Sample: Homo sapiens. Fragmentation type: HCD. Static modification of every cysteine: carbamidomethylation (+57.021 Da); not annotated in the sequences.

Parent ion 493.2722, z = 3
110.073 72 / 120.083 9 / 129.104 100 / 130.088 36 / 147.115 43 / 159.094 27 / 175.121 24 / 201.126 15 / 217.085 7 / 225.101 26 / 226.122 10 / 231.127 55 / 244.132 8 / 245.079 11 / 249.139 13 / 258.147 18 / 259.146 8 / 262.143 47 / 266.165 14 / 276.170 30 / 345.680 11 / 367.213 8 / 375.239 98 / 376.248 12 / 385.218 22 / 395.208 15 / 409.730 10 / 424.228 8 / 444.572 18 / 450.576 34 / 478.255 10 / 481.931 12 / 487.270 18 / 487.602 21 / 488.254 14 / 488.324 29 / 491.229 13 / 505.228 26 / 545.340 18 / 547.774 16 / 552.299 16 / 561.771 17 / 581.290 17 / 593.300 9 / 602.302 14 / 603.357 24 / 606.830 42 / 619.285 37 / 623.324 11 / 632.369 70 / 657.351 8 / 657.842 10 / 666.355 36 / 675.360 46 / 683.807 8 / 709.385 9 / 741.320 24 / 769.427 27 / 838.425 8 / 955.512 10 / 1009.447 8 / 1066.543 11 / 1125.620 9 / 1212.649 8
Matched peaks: 147.12: y1 +K, 262.14: y2 +D, 545.34: y5 +GLI, 632.37: y6 +S, 769.43: y7 +H, 385.22: y7^2+, 955.51: y8 +W, 478.26: y8^2+, 1125.62: y10 +GL, 1212.65: y11 +S, 606.83: y11^2+, 675.36: y12^2+ +H, 450.58: y12^3+, 266.17: b2 +KH, 709.39: b6, 552.30: b10^2+, 666.36: b12^2+ +ID, 129.10: y1-18, 130.09: y1-17, 244.13: y2-18, 249.14: b2-17, 657.35: b12-18^2+, 657.84: b12-17^2+, 487.27: prec-18^3+, 487.60: prec-17^3+, 225.10: internal-HS, 258.15: internal-SGL, 395.21: internal-HSGL, 110.07: immonium H, 159.09: immonium W
Best hit: KHSGLWHSGLIDK, 99%
PTMs: none
Intensity explained: 57%
Cleavages seen: 10 of 12
Taxon: Homo sapiens
Stretches of unproven order: G4-L5, G9-L10